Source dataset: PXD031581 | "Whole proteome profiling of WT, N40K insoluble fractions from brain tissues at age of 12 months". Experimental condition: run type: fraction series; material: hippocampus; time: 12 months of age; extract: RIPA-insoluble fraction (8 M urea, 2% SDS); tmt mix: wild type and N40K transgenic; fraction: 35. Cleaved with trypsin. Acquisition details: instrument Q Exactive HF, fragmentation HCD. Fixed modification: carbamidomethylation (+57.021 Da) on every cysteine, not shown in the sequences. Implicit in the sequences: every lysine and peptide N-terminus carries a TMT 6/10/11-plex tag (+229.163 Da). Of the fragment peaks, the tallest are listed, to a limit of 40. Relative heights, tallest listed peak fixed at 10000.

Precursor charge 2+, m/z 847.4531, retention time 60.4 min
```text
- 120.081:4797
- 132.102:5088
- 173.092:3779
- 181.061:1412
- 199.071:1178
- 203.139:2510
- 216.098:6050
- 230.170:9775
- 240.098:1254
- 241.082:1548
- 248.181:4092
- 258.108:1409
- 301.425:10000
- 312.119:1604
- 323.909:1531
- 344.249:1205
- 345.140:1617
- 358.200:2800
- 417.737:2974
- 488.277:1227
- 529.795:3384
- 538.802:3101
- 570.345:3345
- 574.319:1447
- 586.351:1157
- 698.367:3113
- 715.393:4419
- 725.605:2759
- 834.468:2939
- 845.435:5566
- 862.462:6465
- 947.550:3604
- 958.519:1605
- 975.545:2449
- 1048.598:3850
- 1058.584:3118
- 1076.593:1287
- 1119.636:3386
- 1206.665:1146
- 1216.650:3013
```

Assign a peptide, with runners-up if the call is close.
RAEEFLTASQEAL, 0.99

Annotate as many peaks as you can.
{"y1": 132.102, "y2": 203.139, "b3": 586.351, "b4": 715.393, "b5": 862.462, "b6": 975.545, "b6^2": 488.277, "b7": 1076.593, "b7^2": 538.802, "b8^2": 574.319, "b4-17": 698.367, "b5-17": 845.435, "b6-17": 958.519, "b7-18": 1058.584, "b7-18^2": 529.795, "b9-18": 1216.650, "a5": 834.468, "a6": 947.550, "a7": 1048.598, "int. TA": 173.092, "int. SQ": 216.098, "int. QE-18": 240.098, "int. QE": 258.108, "int. SQE": 345.140, "imm(F)": 120.081, "intact tag": 230.170}

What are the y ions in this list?
y1 and y2.

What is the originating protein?
Serine/threonine-protein phosphatase 2A 56 kDa regulatory subunit (Ppp2r5d, Q7TNL5), residues 583 to 595.